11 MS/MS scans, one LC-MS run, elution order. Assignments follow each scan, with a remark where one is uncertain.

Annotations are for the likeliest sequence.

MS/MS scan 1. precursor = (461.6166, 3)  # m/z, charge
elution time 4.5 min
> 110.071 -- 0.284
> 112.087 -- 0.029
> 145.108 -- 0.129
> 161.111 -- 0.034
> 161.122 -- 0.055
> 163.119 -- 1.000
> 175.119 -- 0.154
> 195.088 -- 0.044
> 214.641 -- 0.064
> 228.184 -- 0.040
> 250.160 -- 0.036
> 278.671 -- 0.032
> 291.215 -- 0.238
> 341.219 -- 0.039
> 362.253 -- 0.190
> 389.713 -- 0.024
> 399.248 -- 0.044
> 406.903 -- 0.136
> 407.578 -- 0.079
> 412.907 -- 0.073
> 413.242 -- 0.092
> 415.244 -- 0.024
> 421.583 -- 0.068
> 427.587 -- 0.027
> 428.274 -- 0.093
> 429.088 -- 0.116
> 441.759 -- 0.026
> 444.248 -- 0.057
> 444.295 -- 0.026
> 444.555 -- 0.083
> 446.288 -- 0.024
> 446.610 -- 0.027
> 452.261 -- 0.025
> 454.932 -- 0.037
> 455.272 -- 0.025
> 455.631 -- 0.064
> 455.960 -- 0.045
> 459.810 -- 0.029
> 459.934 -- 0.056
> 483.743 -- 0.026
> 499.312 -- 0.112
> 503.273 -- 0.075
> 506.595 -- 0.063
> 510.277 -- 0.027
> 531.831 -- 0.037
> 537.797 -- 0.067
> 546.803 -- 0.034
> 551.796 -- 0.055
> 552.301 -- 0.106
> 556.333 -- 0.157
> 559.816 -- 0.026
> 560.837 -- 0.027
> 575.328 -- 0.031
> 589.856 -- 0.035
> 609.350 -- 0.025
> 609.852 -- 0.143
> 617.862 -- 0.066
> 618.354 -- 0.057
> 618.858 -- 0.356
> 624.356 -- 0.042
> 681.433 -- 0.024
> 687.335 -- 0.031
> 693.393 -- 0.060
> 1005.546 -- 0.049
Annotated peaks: -
Suggested sequence: unidentified

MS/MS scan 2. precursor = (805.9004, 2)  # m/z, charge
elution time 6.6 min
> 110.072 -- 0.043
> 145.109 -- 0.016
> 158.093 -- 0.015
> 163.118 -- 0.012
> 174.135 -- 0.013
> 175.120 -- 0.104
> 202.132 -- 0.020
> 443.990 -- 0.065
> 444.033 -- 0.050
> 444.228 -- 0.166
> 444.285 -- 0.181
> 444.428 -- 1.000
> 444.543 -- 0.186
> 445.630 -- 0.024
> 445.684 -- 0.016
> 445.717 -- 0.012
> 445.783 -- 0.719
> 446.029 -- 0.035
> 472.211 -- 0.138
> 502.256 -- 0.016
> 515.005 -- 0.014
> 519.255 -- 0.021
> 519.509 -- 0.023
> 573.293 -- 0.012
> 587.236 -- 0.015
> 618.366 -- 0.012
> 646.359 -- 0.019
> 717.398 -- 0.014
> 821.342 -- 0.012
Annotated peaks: -
Suggested sequence: no reliable match

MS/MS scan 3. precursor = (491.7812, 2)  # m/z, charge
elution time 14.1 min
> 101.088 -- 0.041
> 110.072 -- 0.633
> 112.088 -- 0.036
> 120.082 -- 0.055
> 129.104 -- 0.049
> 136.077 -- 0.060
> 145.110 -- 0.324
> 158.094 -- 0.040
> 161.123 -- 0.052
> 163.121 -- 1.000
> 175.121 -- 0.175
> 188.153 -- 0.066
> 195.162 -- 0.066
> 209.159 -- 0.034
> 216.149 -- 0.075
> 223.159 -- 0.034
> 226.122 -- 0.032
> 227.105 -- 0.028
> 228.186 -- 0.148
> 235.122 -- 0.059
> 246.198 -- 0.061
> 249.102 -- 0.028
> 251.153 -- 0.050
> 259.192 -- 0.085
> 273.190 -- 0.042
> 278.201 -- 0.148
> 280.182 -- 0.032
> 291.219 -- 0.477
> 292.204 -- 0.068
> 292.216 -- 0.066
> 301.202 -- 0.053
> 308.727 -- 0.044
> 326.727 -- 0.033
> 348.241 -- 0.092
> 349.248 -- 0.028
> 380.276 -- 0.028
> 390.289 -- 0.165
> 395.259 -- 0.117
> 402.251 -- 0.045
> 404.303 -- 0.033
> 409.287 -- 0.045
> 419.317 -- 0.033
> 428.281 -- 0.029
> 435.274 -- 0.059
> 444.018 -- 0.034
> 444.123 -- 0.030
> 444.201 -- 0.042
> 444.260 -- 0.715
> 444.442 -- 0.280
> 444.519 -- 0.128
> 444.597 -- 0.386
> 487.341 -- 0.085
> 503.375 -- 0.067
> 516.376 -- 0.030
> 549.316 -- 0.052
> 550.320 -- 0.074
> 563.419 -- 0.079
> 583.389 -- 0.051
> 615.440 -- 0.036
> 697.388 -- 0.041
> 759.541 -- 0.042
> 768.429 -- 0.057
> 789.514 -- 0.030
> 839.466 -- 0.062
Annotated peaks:
291.219,y1 +K(itraq4)
348.241,y2 +G
435.274,y3 +S
549.316,y4 +N
216.149,b1 +(itraq4)-A
188.153,a1
259.192,a2
120.082,Imm-F
145.110,tag ion
Suggested sequence: (itraq4)-AAFNSGK(itraq4) (fairly high, 90%)
Precursor mass error: -0.9 ppm
Intensity explained: 18%
Bonds covered: 5 of 6
From protein: Glyceraldehyde-3-phosphate dehydrogenase (GAPDH, P04406)
Residues: 21-27
Species: Homo sapiens

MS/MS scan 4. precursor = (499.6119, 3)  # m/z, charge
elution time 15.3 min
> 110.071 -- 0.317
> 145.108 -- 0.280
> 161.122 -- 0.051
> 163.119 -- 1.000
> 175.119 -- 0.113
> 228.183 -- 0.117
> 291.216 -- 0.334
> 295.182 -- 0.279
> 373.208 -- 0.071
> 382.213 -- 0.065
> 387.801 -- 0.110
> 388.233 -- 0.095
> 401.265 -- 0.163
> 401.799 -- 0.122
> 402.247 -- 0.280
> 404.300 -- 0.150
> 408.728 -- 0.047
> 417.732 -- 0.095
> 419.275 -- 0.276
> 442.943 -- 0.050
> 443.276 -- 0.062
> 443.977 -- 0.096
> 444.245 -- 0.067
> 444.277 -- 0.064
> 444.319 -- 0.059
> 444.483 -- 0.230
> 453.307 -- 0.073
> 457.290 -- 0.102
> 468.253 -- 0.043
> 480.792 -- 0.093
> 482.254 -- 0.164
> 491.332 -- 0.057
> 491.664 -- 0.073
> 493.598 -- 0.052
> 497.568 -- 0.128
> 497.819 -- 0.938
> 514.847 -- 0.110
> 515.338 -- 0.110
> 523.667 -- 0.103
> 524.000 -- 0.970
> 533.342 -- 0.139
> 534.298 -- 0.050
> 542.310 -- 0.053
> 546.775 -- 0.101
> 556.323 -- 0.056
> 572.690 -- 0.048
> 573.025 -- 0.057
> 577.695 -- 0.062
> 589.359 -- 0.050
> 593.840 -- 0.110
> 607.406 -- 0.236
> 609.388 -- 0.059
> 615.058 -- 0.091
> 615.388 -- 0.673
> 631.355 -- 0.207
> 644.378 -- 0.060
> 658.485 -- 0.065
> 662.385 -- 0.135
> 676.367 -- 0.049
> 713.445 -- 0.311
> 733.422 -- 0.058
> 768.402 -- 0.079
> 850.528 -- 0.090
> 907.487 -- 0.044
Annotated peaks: -
Suggested sequence: no peptide assigned

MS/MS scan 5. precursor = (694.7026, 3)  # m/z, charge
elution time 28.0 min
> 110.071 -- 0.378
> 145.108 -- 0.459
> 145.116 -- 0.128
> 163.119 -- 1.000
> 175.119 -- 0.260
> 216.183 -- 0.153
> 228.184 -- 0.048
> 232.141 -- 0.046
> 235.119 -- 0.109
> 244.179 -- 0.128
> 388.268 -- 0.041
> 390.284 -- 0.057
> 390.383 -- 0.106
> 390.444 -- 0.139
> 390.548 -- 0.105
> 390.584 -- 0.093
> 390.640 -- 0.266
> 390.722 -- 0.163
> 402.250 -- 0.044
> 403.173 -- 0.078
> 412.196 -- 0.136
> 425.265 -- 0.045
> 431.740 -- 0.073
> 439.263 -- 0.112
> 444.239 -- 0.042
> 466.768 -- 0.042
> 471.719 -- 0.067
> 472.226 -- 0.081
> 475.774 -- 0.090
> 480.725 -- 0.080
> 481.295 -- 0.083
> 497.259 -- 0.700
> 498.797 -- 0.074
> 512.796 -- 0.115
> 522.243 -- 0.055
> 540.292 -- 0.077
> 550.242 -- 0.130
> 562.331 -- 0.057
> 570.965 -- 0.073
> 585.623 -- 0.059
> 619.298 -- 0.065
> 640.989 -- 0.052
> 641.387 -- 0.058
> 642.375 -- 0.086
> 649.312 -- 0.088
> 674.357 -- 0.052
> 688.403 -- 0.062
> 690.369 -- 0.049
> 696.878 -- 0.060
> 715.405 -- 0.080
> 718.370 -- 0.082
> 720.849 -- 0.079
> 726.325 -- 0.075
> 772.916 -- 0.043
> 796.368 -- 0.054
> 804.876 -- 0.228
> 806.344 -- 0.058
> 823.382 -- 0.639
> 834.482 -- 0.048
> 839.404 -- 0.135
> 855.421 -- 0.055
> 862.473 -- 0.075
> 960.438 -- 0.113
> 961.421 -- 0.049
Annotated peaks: -
Suggested sequence: unknown

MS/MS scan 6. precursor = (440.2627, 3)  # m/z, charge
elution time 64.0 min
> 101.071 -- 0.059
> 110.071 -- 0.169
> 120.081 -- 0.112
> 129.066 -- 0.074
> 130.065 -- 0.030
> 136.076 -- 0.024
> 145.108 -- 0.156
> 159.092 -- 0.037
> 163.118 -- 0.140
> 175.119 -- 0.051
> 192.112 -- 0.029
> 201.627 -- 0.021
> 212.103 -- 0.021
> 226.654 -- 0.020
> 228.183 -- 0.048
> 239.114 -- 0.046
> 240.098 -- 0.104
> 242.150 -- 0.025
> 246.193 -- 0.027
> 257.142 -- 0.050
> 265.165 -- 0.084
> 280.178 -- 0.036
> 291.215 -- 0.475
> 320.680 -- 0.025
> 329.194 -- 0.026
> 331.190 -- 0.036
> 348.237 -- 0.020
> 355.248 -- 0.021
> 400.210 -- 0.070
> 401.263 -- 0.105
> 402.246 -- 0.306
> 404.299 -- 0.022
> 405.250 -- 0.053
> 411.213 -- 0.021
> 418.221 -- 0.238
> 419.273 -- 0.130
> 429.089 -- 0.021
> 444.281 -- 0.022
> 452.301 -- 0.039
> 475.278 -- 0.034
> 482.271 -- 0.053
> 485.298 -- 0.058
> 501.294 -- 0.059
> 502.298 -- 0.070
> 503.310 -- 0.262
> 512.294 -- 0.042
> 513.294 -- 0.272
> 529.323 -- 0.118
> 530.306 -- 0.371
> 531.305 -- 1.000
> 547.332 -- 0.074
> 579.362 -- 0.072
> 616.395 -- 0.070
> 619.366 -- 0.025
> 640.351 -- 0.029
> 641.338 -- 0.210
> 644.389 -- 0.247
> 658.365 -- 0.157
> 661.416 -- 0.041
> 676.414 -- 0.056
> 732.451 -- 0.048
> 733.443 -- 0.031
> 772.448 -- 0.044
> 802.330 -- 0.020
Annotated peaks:
291.215,y1 +K(itraq4)
419.273,y2 +Q
547.332,y3 +Q
331.190,b1 +(itraq4)-W
418.221,b2 +S
531.305,b3 +L
644.389,b4 +L
772.448,b5 +Q
401.263,y2-H2O
402.246,y2-NH3
201.627,y2-NH3++
529.323,y3-H2O
530.306,y3-NH3
658.365,y4-NH3
400.210,b2-H2O
513.294,b3-H2O
503.310,a3
616.395,a4
242.150,int LQ
101.071,Imm-Q
159.092,Imm-W
145.108,tag ion
Suggested sequence: (itraq4)-WSLLQQQK(itraq4) (high, 99%)
Precursor mass error: +1.1 ppm
Intensity explained: 66%
Bonds covered: 7 of 7
From protein: Keratin, type II cytoskeletal 8 (KRT8, P05787)
Residues: 123-130
Species: Homo sapiens

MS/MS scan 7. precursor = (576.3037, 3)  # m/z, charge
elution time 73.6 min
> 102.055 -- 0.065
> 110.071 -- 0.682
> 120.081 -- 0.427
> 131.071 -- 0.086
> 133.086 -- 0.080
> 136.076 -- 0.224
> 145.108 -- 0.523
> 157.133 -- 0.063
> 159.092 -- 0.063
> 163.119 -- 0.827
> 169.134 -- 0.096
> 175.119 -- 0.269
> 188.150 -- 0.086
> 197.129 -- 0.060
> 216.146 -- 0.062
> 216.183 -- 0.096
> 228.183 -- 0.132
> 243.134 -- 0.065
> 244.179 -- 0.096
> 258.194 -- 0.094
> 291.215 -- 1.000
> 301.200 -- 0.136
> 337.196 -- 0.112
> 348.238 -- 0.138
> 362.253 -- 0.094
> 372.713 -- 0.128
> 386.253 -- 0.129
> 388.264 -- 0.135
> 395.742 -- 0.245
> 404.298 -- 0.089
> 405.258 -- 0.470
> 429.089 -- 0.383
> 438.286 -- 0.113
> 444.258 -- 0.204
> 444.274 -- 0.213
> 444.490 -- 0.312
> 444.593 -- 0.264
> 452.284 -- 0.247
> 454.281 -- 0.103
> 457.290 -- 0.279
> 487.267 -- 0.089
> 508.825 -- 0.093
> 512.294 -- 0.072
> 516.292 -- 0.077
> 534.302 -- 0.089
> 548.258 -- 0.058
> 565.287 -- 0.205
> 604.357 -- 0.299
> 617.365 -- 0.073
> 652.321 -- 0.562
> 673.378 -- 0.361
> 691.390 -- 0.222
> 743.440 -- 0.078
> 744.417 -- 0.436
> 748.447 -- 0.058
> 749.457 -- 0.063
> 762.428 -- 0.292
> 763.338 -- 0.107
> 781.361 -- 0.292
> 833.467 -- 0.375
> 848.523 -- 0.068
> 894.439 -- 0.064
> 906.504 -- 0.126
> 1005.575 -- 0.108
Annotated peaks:
291.215,y1 +K(itraq4)
405.258,y2 +N
565.287,y3 +C(cam)
652.321,y4 +S
781.361,y5 +E
258.194,b1 +(itraq4)-L
386.253,b2 +Q
457.290,b3 +A
604.357,b4 +F
691.390,b5 +S
762.428,b6 +A
833.467,b7 +A
548.258,y3-NH3
673.378,b5-H2O
744.417,b6-H2O
243.134,int IE
102.055,Imm-E
120.081,Imm-F
Suggested sequence: (itraq4)-LQAFSAAIESC(cam)NK(itraq4) (high, 99%)
Precursor mass error: -4.1 ppm
Intensity explained: 43%
Bonds covered: 12 of 12
From protein: Peptidyl-prolyl cis-trans isomerase FKBP4 (FKBP4, Q02790)
Residues: 332-344
Species: Homo sapiens

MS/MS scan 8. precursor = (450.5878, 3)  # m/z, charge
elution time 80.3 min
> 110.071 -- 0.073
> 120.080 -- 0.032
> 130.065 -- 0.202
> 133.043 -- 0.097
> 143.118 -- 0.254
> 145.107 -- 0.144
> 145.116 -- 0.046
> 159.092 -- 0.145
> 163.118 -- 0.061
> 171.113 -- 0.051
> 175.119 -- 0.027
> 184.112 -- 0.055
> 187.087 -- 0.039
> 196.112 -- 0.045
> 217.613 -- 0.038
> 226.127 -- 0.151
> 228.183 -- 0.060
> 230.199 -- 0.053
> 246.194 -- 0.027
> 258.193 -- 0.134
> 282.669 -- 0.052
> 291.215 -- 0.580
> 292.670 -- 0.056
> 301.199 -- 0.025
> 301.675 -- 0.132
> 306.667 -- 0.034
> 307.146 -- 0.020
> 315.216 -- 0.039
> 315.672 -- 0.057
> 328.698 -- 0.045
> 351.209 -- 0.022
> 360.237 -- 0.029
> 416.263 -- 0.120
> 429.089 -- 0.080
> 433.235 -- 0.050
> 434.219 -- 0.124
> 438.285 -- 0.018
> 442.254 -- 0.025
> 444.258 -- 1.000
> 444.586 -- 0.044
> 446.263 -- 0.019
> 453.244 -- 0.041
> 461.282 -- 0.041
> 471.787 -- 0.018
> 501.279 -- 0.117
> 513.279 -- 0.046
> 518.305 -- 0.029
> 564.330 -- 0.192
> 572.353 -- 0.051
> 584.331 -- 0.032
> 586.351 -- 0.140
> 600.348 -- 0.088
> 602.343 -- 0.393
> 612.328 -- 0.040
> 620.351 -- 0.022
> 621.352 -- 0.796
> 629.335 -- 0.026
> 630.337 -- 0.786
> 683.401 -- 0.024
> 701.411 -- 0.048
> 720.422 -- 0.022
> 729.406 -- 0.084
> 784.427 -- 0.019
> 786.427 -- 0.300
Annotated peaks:
291.215,y1 +K(itraq4)
226.127,y2++ +C(cam)
564.330,y3 +L
282.669,y3++
621.352,y4 +G
720.422,y5 +V
258.193,b1 +(itraq4)-L
315.216,b2 +G
444.258,b3 +E
630.337,b4 +W
729.406,b5 +V
786.427,b6 +G
433.235,y2-H2O
434.219,y2-NH3
217.613,y2-NH3++
612.328,b4-H2O
230.199,a1
416.263,a3
602.343,a4
701.411,a5
444.586,prec-H2O+++
143.118,int GL-CO
171.113,int GL
133.043,Imm-C(cam)
159.092,Imm-W
Suggested sequence: (itraq4)-LGEWVGLC(cam)K(itraq4) (high, 99%)
Precursor mass error: -0.1 ppm
Intensity explained: 73%
Bonds covered: 8 of 8
From protein: Small ribosomal subunit protein eS12 (RPS12, P25398)
Residues: 85-93
Species: Homo sapiens

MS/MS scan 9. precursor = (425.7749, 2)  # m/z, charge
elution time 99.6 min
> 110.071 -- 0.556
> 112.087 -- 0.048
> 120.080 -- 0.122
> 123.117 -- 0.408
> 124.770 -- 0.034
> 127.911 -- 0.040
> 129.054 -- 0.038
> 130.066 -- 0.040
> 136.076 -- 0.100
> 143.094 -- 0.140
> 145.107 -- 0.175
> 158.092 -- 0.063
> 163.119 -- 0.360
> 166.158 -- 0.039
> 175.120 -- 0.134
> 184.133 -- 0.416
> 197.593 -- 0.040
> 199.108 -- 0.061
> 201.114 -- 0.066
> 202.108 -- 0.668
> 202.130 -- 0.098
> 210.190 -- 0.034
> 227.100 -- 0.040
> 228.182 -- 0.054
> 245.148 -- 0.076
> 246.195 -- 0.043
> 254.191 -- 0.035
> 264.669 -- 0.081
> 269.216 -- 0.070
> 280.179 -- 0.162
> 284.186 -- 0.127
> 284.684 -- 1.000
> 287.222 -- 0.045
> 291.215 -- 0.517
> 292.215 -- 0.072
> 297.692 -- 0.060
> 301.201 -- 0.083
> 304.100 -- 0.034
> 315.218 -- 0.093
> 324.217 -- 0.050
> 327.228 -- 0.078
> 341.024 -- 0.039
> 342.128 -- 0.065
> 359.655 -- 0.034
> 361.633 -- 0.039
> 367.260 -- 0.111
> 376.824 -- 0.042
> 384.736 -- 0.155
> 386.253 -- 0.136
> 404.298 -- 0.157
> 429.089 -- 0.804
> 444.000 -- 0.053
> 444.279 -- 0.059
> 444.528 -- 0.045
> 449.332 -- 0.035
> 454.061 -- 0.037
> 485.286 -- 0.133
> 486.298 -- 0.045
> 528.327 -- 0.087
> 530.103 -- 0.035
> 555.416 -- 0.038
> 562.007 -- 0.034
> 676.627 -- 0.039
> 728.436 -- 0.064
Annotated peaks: -
Suggested sequence: unknown

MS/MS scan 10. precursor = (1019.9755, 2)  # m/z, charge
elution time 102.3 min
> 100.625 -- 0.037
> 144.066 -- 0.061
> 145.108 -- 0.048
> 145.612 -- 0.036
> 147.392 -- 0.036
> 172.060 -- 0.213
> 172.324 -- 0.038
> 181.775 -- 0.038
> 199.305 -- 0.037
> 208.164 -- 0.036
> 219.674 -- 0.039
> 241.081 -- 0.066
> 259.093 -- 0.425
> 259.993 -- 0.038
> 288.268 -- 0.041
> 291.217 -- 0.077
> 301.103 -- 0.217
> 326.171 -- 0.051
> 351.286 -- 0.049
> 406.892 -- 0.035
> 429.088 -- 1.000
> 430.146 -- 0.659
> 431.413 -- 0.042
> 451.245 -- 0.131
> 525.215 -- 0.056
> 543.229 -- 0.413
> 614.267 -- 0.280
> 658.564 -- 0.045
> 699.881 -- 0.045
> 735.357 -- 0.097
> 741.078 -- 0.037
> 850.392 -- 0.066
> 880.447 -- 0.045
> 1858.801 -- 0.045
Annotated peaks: -
Suggested sequence: unknown

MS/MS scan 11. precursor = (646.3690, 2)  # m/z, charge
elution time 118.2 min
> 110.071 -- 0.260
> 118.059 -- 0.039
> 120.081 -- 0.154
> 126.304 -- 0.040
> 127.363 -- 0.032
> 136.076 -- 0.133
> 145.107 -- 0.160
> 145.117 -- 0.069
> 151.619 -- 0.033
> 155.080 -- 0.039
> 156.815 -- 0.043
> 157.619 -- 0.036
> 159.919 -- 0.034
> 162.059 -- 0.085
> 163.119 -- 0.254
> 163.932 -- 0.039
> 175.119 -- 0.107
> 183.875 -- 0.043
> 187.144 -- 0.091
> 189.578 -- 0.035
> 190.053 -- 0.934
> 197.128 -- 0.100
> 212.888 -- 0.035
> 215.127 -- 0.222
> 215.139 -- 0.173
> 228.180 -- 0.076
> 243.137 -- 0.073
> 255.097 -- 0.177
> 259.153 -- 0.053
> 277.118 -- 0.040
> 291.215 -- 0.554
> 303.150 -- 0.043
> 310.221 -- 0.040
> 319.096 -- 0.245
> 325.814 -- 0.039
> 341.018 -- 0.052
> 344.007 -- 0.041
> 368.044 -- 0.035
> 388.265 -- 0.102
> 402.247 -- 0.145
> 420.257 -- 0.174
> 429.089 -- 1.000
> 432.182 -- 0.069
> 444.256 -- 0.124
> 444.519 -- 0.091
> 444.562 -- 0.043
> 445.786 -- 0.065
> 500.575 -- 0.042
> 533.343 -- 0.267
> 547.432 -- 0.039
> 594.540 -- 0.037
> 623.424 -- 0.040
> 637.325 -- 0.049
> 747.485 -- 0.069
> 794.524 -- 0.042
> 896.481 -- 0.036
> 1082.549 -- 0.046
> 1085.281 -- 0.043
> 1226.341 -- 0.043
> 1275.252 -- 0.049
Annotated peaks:
291.215,y1 +K(itraq4)
420.257,y2 +E
533.343,y3 +L
747.485,y5 +TI
190.053,b1 +(ac)-M(ox)
319.096,b2 +E
432.182,b3 +L
402.247,y2-H2O
255.097,b2-CH4SO
162.059,a1
Suggested sequence: (ac)-M(ox)ELITILEK(itraq4) (high, 99%)
Precursor mass error: +0.6 ppm
Intensity explained: 37%
Bonds covered: 7 of 8
From protein: Importin subunit beta-1 (KPNB1, Q14974)
Residues: 1-9
Species: Homo sapiens

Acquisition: This sample is of Homo sapiens origin. Sample conditions: strain: HCT116; material: cells; health: colorectal cancer; itraq mix: metastatic clone (116, 117) vs non-metastatic parent clone (114, 115). The proteins underwent trypsin digestion. Run on LTQ Orbitrap Velos.